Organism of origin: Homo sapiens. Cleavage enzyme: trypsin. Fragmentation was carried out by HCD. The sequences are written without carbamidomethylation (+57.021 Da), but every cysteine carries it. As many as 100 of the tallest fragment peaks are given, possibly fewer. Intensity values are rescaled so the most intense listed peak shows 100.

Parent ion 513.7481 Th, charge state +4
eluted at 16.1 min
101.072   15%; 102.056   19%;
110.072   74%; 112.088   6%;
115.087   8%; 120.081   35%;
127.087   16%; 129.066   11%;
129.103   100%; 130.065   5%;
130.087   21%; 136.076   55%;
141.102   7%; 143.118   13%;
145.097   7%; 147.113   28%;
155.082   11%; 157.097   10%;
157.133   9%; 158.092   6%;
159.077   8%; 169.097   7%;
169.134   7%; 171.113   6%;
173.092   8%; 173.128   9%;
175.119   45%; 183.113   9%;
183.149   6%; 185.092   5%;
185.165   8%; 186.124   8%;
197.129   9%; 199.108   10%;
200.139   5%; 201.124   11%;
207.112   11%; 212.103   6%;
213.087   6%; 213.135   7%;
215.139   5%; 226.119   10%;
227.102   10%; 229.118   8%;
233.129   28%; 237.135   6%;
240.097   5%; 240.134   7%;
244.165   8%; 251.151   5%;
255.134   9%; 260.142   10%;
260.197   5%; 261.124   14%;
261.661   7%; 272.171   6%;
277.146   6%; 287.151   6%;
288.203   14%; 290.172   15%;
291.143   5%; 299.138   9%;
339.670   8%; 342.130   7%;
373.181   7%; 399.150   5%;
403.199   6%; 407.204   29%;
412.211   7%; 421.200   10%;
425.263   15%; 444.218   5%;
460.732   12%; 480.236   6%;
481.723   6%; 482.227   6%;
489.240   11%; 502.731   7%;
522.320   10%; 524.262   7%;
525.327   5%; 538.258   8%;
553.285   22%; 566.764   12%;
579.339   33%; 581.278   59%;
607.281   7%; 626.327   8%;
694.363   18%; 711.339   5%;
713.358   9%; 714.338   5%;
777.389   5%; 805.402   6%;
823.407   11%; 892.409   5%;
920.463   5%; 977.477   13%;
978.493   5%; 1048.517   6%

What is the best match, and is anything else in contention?
TDRAHPYYAGPEDGPHLR - near certain

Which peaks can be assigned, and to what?
175.119 = y1 +R; 288.203 = y2 +L; 425.263 = y3 +H; 213.135 = y3(2+); 522.320 = y4 +P; 261.661 = y4(2+); 579.339 = y5 +G; 290.172 = y5(2+); 694.363 = y6 +D; 823.407 = y7 +E; 412.211 = y7(2+); 920.463 = y8 +P; 460.732 = y8(2+); 977.477 = y9 +G; 489.240 = y9(2+); 1048.517 = y10 +A; 373.181 = b3 +TDR; 444.218 = b4 +A; 581.278 = b5 +H; 291.143 = b5(2+); 339.670 = b6(2+) +P; 421.200 = b7(2+) +Y; 502.731 = b8(2+) +Y; 538.258 = b9(2+) +A; 566.764 = b10(2+) +G; 158.092 = y1-NH3; 805.402 = y7-H2O; 403.199 = y7-H2O(2+); 480.236 = y9-H2O(2+); 553.285 = a5; 101.072 = int. AG-CO; 127.087 = int. GP-CO; 129.066 = int. AG; 155.082 = int. GP; 199.108 = int. PE-CO; 226.119 = int. AGP; 227.102 = int. PE; 233.129 = int. PY-CO; 251.151 = int. HL; 261.124 = int. PY; 342.130 = int. PED; 399.150 = int. GPED; 102.056 = imm E; 110.072 = imm H; 112.088 = imm R-NH3; 136.076 = imm Y

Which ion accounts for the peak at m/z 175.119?
At m/z 175.119: y1, corresponding to the last residue (R), charge 1+.

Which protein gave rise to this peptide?
TBC1 domain family member 25 (TBC1D25, Q3MII6), residues 295 to 312.

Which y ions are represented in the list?
y1, y2, y3, y4, y5, y6, y7, y8, y9 and y10.